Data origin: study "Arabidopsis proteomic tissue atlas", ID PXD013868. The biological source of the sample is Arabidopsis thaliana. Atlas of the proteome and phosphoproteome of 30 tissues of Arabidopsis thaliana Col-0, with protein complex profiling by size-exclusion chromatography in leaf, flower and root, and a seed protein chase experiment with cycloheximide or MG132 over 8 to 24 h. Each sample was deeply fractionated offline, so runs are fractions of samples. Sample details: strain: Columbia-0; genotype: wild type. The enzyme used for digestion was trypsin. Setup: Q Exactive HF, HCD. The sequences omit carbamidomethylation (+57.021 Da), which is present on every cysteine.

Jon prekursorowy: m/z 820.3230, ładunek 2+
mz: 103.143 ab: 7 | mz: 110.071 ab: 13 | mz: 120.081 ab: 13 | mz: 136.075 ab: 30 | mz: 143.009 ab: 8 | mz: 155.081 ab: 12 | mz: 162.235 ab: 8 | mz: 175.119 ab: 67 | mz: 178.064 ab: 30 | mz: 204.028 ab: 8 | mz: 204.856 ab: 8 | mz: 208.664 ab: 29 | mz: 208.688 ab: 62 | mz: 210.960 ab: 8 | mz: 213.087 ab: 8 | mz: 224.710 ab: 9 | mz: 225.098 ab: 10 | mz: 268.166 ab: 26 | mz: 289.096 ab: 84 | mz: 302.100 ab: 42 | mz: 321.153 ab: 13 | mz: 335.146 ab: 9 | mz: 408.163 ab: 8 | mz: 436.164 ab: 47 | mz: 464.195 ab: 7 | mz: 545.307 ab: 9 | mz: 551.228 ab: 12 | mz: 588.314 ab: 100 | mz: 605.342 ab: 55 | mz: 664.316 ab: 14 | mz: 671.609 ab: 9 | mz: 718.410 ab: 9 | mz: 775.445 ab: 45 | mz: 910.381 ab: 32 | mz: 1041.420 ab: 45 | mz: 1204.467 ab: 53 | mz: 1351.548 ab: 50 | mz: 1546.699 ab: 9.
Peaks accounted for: y(1) 175.12, y(2) 335.15, y(3) 464.20, y(4) 551.23, y(5) 664.32, y(7) 910.38, y(8) 1041.42, y(9) 1204.47, y(10) 1351.55, b(2) 289.10, b(3) 436.16, a(3) 408.16, immonium F 120.08, immonium Y 136.08
Ranked matches:
1. CQFYMDMLSECR 99%
Backbone bonds with an ion: 9 of 11; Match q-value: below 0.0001; Taxon: Arabidopsis thaliana; Observed mass: 1638.631 Da